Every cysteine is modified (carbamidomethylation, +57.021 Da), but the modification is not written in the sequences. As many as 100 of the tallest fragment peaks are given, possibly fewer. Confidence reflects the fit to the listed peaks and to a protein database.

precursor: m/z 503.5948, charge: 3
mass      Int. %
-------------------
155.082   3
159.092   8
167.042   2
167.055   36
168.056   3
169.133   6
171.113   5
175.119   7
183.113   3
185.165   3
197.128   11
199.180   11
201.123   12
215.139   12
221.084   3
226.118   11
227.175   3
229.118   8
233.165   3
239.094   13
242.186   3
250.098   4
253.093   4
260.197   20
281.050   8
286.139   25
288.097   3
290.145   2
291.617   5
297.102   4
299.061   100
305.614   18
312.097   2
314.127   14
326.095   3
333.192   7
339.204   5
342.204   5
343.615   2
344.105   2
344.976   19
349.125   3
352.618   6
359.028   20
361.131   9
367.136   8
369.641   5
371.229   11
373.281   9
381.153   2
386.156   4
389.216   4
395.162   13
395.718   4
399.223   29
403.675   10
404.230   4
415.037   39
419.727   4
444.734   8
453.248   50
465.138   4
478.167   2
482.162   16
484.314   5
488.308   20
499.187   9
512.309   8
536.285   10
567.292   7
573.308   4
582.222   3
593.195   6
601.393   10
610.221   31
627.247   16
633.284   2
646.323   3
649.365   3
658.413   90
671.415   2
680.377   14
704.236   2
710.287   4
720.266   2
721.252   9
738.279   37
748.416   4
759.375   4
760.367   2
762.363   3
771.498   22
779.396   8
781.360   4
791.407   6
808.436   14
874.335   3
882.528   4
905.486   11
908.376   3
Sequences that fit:
1) DNHDQQLGIDIIK [0.99]
Chemical formula: C64H105N19O23
Share of listed intensity explained: 37%
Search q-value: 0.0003
Source protein: Chaperonin GroEL (groEL, O67943)
Position in protein: 432-444
Organism: Aquifex aeolicus
Precursor neutral mass: 1507.763 Da
Fragment ions:
242.186: y2-H2O
260.197: y2
286.139: internal GID
297.102: b5-NH3(2+)
305.614: b5(2+)
342.204: internal IDI
349.125: b3-H2O
361.131: b6-NH3(2+)
367.136: b3
369.641: b6(2+)
373.281: y3
381.153: internal HDQ
399.223: internal LGID
465.138: b4-NH3
482.162: b4
488.308: y4
582.222: a5
593.195: b5-NH3
601.393: y5
610.221: b5
658.413: y6
710.287: a6
720.266: b6-H2O
721.252: b6-NH3
738.279: b6
771.498: y7
882.528: y8-NH3

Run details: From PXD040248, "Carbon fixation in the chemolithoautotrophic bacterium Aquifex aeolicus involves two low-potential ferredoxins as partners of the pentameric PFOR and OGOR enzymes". The biological material was derived from Aquifex aeolicus. Sample conditions: strain: VF5; material: cells; medium: SME mineral medium with thiosulfate under H2/CO2; time: late exponential phase; extract: total protein extract (5% SDS), S-Trap digestion. Enzyme used for proteolysis: trypsin. Mass spectrometer Q Exactive, fragmentation HCD.